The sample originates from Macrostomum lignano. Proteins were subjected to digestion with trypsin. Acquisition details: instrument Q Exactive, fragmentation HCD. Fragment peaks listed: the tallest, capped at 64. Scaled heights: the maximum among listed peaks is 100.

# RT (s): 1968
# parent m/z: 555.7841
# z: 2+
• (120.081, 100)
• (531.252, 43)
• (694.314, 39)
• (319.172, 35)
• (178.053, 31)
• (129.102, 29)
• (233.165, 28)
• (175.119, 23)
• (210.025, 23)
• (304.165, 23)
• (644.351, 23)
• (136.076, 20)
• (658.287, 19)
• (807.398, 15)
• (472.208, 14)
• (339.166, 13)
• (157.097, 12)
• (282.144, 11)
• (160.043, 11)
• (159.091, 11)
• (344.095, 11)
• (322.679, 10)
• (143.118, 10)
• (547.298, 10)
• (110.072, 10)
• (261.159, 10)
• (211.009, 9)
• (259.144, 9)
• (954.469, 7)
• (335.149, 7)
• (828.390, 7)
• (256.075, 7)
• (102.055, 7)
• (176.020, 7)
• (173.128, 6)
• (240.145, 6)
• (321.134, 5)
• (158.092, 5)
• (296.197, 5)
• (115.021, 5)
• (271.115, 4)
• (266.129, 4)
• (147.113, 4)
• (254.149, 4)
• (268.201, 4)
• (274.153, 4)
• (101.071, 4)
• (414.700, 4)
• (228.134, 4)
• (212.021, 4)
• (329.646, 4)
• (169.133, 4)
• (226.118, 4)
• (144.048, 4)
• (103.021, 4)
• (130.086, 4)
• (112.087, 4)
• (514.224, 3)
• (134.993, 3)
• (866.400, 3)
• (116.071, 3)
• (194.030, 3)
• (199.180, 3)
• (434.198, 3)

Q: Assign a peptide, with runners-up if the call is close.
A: GVFIYPDGSR - 0.99

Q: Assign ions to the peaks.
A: 175.12 y1 +R | 319.17 y3 +GS | 434.20 y4 +D | 531.25 y5 +P | 266.13 y5 2+ | 694.31 y6 +Y | 807.40 y7 +I | 954.47 y8 +F | 157.10 b2 +GV | 304.17 b3 +F | 158.09 y1-NH3 | 514.22 y5-NH3 | 129.10 a2 | 233.17 internal FI-CO | 261.16 internal FI | 112.09 immonium R-NH3 | 120.08 immonium F | 136.08 immonium Y

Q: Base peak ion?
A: mz=120.081; ion=immonium F; description=the immonium ion of phenylalanine